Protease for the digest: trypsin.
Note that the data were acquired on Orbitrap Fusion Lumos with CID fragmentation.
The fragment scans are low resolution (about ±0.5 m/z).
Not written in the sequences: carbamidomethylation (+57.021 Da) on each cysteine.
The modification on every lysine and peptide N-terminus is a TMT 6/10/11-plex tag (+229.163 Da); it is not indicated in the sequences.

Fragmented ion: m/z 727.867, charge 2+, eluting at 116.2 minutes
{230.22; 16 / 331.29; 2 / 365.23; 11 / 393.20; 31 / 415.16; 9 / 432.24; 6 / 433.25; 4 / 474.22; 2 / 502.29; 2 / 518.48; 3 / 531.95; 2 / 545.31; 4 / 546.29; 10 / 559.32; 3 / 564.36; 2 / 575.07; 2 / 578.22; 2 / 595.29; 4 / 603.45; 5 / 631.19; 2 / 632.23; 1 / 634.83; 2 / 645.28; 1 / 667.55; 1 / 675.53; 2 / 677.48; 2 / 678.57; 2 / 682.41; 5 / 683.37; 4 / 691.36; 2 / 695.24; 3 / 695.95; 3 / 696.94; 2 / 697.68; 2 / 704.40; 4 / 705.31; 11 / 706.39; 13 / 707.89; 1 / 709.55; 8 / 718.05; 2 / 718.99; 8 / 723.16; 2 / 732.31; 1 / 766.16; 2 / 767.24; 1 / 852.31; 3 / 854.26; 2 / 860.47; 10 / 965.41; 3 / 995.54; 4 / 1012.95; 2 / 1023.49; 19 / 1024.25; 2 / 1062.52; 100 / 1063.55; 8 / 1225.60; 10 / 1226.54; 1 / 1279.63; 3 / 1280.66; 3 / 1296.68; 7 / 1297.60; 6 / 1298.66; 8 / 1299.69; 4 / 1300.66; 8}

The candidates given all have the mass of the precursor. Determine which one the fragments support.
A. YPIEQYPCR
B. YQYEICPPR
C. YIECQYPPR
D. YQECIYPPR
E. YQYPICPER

Option A, YPIEQYPCR. b and y ions matched to peaks: 13 for A, 4 for B, 4 for C, 5 for D and 4 for E.

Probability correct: 0.99
Labelled peaks: 1062.52: y8, 393.20: b1, 1023.49: b6, 706.39: y5-NH3, 365.23: a1, 705.31: y5-H2O, 860.47: b5, 415.16: y3-NH3, 718.99: p-H2O++, 1063.55: y8 iso1, 432.24: y3, 603.45: b3, 704.40: a4, 595.29: y4, 995.54: a6, 1280.66: b8, 965.41: y7, 852.31: y6